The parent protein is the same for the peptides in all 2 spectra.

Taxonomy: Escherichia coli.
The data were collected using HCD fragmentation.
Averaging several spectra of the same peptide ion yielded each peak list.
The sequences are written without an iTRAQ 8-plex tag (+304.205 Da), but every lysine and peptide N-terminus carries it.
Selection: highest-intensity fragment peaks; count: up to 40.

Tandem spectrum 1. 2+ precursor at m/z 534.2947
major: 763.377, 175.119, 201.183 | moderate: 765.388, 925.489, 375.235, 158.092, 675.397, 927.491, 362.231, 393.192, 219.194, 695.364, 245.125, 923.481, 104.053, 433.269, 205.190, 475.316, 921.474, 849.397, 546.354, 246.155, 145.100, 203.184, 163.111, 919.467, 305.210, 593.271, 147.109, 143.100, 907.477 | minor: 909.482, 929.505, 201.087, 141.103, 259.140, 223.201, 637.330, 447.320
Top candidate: GLAEMSR [0.99]
Assignments: 175.119 y1; 393.192 y3; 593.271 y5; 362.231 b1; 475.316 b2; 546.354 b3; 675.397 b4; 158.092 y1-NH3; 245.125 y2-NH3; 447.320 a2; 104.053 imm M; 305.210 cleaved tag

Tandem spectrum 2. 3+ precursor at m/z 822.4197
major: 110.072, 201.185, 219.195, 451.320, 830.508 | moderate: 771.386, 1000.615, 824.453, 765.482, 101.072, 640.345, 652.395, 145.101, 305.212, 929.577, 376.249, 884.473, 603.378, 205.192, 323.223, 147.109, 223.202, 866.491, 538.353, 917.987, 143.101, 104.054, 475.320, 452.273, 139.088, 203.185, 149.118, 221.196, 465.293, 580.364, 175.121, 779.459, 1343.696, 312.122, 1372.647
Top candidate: FGMMLGQGMDVQSAQEK [0.99]
Assignments: 451.320 y1; 580.364 y2; 779.459 y4; 866.491 y5; 640.345 b3; 771.386 b4; 884.473 b5; 1372.647 b10; 101.072 imm Q; 104.054 imm M; 305.212 cleaved tag

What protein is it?
Glycerol-3-phosphate dehydrogenase [NAD(P)+] (gpsA, P0A6S7).

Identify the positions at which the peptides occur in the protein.
GLAEMSR (222-228), FGMMLGQGMDVQSAQEK (263-279).

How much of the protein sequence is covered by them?
Covered residues: 24/339 (7%).